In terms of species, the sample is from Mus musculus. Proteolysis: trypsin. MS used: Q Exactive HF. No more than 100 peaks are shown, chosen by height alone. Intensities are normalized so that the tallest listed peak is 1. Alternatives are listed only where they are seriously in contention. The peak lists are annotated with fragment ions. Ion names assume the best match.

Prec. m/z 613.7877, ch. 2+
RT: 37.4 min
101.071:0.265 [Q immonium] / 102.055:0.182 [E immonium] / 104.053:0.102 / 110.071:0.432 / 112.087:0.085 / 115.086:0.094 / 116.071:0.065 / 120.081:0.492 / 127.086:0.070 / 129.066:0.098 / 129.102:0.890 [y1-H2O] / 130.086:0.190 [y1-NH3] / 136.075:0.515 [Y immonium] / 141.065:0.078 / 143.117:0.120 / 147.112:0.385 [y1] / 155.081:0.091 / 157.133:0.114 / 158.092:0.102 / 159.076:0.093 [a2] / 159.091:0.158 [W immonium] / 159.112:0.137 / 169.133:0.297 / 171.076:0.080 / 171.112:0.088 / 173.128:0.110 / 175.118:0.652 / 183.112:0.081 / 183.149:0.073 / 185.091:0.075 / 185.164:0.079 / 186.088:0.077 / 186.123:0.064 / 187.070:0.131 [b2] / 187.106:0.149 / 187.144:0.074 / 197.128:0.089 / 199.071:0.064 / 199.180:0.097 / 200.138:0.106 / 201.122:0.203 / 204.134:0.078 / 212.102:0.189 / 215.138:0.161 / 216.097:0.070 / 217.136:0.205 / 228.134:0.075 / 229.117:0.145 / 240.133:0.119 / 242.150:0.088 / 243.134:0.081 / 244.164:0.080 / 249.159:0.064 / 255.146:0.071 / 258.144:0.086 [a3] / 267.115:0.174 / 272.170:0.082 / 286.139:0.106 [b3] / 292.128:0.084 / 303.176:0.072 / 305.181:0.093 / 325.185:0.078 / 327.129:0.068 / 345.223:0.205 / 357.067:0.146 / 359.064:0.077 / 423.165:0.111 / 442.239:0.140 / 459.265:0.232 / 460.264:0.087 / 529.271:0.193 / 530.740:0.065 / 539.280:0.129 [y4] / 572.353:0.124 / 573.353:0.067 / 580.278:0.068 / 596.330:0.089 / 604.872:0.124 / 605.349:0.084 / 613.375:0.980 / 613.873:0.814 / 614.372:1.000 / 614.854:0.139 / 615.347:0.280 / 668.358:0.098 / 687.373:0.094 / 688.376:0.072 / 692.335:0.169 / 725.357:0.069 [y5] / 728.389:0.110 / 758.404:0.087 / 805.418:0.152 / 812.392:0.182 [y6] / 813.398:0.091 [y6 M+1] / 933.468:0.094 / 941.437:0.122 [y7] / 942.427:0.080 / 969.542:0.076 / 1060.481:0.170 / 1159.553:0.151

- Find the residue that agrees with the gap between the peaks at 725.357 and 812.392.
  The two peaks differ by 87.035; this matches serine (S), residue mass 87.032.

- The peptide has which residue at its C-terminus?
  Lysine, written K.

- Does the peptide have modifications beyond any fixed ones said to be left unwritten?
  No, none to report.

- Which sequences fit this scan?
  ADVESWYQTK
ID confidence: 99%

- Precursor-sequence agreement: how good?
  Theoretical m/z = 613.7880, thus error = -0.5 ppm.

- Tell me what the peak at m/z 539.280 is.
  Ion: y4. m/z: 539.280. Corresponds to the last 4 residues (YQTK), charge 1+.

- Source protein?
  Keratin, type II cuticular Hb4 (Krt84, Q99M73), residues 358 to 367.